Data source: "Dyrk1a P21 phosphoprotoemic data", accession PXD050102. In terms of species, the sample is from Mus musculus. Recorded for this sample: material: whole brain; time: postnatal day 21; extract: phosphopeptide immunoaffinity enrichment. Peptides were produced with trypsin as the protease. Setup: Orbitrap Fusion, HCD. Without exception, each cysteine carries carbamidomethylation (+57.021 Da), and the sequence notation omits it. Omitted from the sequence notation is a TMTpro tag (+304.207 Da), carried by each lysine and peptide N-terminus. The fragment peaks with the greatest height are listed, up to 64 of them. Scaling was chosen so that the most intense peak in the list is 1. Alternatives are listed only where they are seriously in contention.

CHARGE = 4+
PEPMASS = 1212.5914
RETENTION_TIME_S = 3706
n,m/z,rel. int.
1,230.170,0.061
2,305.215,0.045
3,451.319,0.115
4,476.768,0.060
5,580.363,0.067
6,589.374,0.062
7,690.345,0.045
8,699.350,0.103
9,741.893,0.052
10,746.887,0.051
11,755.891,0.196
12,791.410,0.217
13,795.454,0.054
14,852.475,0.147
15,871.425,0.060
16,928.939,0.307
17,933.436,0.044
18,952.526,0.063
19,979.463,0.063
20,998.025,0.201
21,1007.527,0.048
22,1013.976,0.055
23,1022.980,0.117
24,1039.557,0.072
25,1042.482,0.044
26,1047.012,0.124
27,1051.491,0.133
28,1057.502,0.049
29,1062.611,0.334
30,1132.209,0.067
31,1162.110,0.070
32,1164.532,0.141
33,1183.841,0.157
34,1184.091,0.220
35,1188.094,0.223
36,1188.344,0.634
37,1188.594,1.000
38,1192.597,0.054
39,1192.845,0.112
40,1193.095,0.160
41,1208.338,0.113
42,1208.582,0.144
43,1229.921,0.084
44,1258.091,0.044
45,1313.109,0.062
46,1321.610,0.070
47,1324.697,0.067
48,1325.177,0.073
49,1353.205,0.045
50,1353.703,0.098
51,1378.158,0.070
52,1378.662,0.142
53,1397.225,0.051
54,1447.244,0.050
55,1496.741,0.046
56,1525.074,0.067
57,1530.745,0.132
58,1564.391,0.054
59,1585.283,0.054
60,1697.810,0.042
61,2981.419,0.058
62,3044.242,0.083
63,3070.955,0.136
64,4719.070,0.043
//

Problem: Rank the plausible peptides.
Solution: QRPHESPCTLACDTSGPEVSQIPCRPQPQS[Phospho]PLGSQEK 98%

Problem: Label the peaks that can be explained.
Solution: {"305.215": "cleaved tag", "451.319": "y1+", "476.768": "b5++", "580.363": "y2+", "589.374": "b2+", "690.345": "b9-H2O++", "699.350": "b9++", "746.887": "b10-H2O++", "755.891": "b10++", "791.410": "b11++", "795.454": "y4+", "852.475": "y5+", "871.425": "b12++", "928.939": "b13++", "952.526": "b5+", "979.463": "b14++", "998.025": "y15-H3PO4++", "1013.976": "b15-H2O++", "1022.980": "b15++", "1039.557": "b6+", "1042.482": "b16-H2O++", "1047.012": "y15++", "1051.491": "b16++", "1062.611": "y7+", "1162.110": "y18-H3PO4++", "1164.532": "b18++", "1188.094": "precursor-H3PO4++++", "1188.344": "precursor-H3PO4++++ isotope", "1188.594": "precursor-H3PO4++++ 2nd isotope", "1208.338": "precursor-NH3++++", "1208.582": "precursor-NH3++++ isotope", "1313.109": "b21-NH3++", "1321.610": "b21++", "1324.697": "y21-H3PO4++", "1353.205": "y22-H3PO4++", "1353.703": "y22-H3PO4++ isotope", "1378.158": "b22++", "1378.662": "b22++ isotope", "1447.244": "y24-H3PO4++"}

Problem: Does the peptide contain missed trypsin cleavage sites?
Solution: Missed cleavages: none.